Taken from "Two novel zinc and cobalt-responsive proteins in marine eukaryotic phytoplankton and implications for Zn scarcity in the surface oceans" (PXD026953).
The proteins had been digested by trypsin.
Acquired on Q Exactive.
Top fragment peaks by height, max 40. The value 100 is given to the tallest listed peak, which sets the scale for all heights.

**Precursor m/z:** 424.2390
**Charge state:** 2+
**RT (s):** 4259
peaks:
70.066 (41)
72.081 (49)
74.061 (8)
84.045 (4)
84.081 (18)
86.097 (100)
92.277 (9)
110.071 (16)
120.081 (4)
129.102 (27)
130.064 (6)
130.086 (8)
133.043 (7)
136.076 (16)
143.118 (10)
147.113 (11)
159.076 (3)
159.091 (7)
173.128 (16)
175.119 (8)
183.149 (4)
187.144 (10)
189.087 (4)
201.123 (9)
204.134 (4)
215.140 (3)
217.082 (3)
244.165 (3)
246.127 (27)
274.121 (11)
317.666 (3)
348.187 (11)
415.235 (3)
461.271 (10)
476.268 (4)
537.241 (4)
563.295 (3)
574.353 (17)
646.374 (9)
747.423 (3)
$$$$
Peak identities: 147.113 (y1 +K), 204.134 (y2 +G), 348.187 (y4 +GS), 461.271 (y5 +L), 574.353 (y6 +I), 274.121 (b2 +C[Carbamidomethyl]L), 129.102 (y1-H2O), 130.086 (y1-NH3), 133.043 (a1), 246.127 (a2), 415.235 (precursor-H2O(2+)), 84.081 (imm K-NH3), 86.097 (imm L/I)
Sequence: C[Carbamidomethyl]LILGSGK
Estimated confidence: 98%
PTMs: carbamidomethylation on C1
Intensity explained: 49%
Backbone bonds with an ion: 5 of 7
Source protein: Glutamate dehydrogenase (GDH_2, B8C1E2)
Residues: 301-308
Neutral mass: 846.463 Da
Residues whose order the peaks leave open: C1-L2, G5-S6